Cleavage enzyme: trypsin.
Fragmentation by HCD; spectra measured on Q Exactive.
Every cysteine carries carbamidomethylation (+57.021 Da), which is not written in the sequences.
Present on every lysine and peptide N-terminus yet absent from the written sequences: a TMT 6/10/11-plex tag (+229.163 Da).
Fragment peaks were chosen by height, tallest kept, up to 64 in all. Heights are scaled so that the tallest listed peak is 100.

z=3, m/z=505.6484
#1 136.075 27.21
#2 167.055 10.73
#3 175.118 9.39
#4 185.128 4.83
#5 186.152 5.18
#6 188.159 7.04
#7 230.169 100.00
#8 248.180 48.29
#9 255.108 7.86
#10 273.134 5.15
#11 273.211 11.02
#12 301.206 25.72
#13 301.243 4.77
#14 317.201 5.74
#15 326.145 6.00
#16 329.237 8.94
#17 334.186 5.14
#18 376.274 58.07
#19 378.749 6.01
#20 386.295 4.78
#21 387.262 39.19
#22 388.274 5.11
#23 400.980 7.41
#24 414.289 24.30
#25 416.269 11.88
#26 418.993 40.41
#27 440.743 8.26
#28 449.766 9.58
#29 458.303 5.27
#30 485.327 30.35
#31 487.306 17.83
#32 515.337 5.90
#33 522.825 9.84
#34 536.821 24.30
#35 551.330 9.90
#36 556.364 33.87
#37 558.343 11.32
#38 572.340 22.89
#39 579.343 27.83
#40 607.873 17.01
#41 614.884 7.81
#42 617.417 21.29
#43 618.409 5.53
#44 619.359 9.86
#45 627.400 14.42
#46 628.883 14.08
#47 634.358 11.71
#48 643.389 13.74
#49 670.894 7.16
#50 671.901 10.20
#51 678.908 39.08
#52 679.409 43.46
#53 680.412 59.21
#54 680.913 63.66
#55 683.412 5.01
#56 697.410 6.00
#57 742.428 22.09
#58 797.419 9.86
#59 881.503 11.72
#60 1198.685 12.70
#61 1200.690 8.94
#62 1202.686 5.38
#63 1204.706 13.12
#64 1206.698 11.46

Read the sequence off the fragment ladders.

The uncharged mass of the precursor at m/z 505.6484 (3+) is 1513.923 Da.

Beginning at a proton (1.007), read the b ions from the N-terminus:
b1 301.206: +300.199 = A with the terminal +229.16
b2 414.289: +113.083 = L/I
b3 485.327: +71.038 = A
b4 556.364: +71.037 = A
b5 627.400: +71.036 = A
b6 742.428: +115.028 = D
Last b -> MH+ - H2O (whole peptide): 754.49 = an open gap

Partial sequence: ALAAAD[gap 754.49]. I and L are not distinguished.

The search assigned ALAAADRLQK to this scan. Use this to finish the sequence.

The gap of 754.49 is RLQK(+229.16), calculated 754.502.
Whole peptide: calculated 1513.935 Da, measured 1513.923.

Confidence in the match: fairly high
Peak labels: [(230.17, "tag ion"), (376.27, "y1"), (387.26, "y4++"), (556.36, "b4"), (485.33, "b3"), (301.21, "b1"), (414.29, "b2"), (742.43, "b6"), (617.42, "y3"), (487.31, "y2-NH3"), (607.87, "y9++"), (627.40, "b5"), (881.50, "b7-NH3"), (273.21, "a1"), (551.33, "y8++"), (449.77, "b7++"), (378.75, "y4-NH3++"), (386.30, "a2")]